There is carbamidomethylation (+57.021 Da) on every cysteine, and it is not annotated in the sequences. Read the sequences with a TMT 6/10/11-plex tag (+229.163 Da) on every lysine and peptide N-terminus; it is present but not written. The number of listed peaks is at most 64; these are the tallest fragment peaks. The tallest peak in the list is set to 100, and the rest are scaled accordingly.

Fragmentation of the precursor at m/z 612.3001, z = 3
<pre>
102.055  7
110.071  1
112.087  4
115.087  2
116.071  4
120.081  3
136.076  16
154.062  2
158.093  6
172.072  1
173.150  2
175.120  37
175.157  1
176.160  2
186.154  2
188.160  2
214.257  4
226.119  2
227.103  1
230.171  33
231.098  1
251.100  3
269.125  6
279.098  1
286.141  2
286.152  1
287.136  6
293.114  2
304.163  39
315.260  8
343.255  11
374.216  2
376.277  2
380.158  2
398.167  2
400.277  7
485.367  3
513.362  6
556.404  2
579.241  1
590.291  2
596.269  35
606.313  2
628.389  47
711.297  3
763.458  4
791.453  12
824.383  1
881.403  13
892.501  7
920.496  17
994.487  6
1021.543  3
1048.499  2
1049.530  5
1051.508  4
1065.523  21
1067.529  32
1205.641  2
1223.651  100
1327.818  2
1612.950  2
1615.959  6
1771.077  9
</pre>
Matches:
* QTM[+15.9949]FYTEVTDAQR [0.90]
Mods: oxidation on M3; Molecular formula: C76[13C]4H124N19[15N]O27S; Theoretical neutral mass: 1833.8770 Da; Precursor error: +0.8 ppm; Share of listed intensity explained: 21%; Backbone bonds with an ion: 4 of 12; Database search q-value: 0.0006; Species: Homo sapiens; Observed mass: 1833.878 Da; Order not shown by the fragments: Q1-M3, F4-V8, T9-D10, A11-Q12
Ion assignments: 102.055 (imm. E) | 112.087 (imm. R-NH3) | 120.081 (imm. F) | 136.076 (imm. Y) | 158.093 (y1-NH3) | 175.120 (y1) | 230.171 (intact tag) | 286.152 (y2-NH3) | 287.136 (y5-NH3++) | 374.216 (y3) | 590.291 (y5) | 606.313 (b3)

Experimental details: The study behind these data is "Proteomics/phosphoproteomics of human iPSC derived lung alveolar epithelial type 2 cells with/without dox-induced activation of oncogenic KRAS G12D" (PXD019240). Species sampled: Homo sapiens. The peptides result from digestion with trypsin. The mass spectrometer was Q Exactive HF-X. Multiply charged fragments may be listed at their singly charged m/z, since the data were charge-deconvoluted.